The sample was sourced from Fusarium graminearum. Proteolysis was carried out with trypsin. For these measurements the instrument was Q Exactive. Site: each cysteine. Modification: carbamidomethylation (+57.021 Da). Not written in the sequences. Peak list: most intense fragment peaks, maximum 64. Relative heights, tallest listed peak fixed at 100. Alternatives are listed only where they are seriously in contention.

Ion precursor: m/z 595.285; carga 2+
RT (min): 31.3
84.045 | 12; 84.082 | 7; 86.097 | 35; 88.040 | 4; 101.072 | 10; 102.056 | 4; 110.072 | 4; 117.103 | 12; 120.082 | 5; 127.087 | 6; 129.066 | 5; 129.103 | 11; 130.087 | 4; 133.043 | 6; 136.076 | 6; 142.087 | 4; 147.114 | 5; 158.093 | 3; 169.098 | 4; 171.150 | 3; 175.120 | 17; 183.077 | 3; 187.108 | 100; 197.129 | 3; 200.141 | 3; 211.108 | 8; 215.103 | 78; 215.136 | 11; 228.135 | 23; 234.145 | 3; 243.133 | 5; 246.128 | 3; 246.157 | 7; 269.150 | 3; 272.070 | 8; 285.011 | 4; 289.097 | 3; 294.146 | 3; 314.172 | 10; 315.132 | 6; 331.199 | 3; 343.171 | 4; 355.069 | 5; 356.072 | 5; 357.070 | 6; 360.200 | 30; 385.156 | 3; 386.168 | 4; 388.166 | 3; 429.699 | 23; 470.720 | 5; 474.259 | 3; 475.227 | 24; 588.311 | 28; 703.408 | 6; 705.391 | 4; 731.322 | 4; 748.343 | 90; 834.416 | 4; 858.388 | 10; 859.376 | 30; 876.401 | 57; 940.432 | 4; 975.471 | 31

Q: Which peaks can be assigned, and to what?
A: y1 at 175.12, y2 at 246.16, y3 at 360.20, y4 at 475.23, y5 at 588.31, y6 at 748.34, y7 at 876.40, y8 at 975.47, b2 at 215.10, b3 at 314.17, y1-NH3 at 158.09, y3-NH3 at 343.17, y6-NH3 at 731.32, y7-H2O at 858.39, y7-NH3 at 859.38, y7-H2O^2 at 429.70, a1 at 88.04, a2 at 187.11, VQ-CO internal at 200.14, VQ internal at 228.14, QC internal at 289.10, VQC internal at 388.17, Q-NH3 immonium at 84.05, L/I immonium at 86.10, Q immonium at 101.07, C(cam) immonium at 133.04

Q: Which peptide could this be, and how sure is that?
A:
* DVVQCLDNAR: very strong

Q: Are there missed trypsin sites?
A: Count: 0.

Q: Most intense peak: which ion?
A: The identity of the m/z 187.108 peak is a2: the first 2 residues (DV), charge 1+, minus CO.

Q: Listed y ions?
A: y1, y2, y3, y4, y5, y6, y7 and y8.